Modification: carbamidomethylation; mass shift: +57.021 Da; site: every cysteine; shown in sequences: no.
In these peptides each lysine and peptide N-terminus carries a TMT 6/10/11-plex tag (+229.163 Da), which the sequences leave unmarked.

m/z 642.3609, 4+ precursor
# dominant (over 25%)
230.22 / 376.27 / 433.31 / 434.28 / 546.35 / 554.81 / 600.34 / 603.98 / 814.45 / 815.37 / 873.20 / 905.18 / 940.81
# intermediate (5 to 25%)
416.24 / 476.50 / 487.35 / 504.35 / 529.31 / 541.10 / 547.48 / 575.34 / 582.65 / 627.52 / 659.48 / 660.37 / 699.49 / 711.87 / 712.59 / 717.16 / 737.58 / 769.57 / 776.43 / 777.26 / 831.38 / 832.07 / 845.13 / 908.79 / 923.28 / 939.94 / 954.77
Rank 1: WLAVDHENVRPDM(+15.99)VLLGK (0.99)
Share of listed intensity explained: 59% | Protein: Ornithine aminotransferase, mitochondrial (Oat, P29758) | Protein's organism: Mus musculus | Precursor neutral mass: 2565.414 Da | Order not fixed by the main ion series: E7-D12
Assigned peaks: 376.27 y1; 416.24 b1; 433.31 y2; 434.28 y2 isotope; 476.50 b6^2; 529.31 b2; 546.35 y3; 547.48 y3 isotope; 554.81 b12^3; 600.34 b3; 603.98 b13^3; 659.48 y4; 699.49 b4; 814.45 b5; 815.37 b5 isotope; 831.38 b12^2; 905.18 b13^2; 954.77 b14^2

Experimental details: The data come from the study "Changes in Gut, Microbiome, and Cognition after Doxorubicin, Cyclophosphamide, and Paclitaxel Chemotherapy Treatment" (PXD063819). Species: Mus musculus. Digestion of the proteins employed trypsin. These spectra were measured on Orbitrap Eclipse. Fragment tolerance: 0.5 m/z.